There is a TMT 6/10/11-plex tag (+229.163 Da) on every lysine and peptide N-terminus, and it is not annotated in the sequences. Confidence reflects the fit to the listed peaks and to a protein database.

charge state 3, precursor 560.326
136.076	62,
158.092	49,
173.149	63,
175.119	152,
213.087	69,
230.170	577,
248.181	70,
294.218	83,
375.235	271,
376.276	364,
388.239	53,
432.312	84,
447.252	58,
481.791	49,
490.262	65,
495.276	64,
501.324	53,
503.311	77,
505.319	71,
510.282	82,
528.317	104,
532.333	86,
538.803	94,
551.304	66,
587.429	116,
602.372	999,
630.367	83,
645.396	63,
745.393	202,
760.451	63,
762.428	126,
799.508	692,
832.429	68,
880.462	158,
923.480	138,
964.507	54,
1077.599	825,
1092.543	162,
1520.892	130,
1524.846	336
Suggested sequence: KPDYDPEK [99%]
Mods: only the fixed ones
Theoretical neutral mass: 1677.9546 Da
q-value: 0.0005
Measured neutral mass: 1677.956 Da
Residues the ladder does not order: P2-D3
Peak annotations:
136.076	62 <immonium Y>,
158.092	49 <unassigned>,
173.149	63 <unassigned>,
175.119	152 <unassigned>,
213.087	69 <int PD>,
230.170	577 <intact tag>,
248.181	70 <unassigned>,
294.218	83 <b1^2>,
375.235	271 <unassigned>,
376.276	364 <y1>,
388.239	53 <unassigned>,
432.312	84 <unassigned>,
447.252	58 <unassigned>,
481.791	49 <b4^2>,
490.262	65 <unassigned>,
495.276	64 <unassigned>,
501.324	53 <unassigned>,
503.311	77 <unassigned>,
505.319	71 <y2>,
510.282	82 <unassigned>,
528.317	104 <unassigned>,
532.333	86 <unassigned>,
538.803	94 <unassigned>,
551.304	66 <unassigned>,
587.429	116 <b1>,
602.372	999 <y3>,
630.367	83 <unassigned>,
645.396	63 <unassigned>,
745.393	202 <unassigned>,
760.451	63 <unassigned>,
762.428	126 <unassigned>,
799.508	692 <b3>,
832.429	68 <unassigned>,
880.462	158 <y5>,
923.480	138 <unassigned>,
964.507	54 <unassigned>,
1077.599	825 <b5>,
1092.543	162 <y7>,
1520.892	130 <unassigned>,
1524.846	336 <unassigned>

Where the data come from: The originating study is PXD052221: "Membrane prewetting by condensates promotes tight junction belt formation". Species: Canis lupus familiaris. Recorded for this sample: strain: MDCK-II. Digestion enzyme: trypsin. Spectrometer: Orbitrap Fusion Lumos.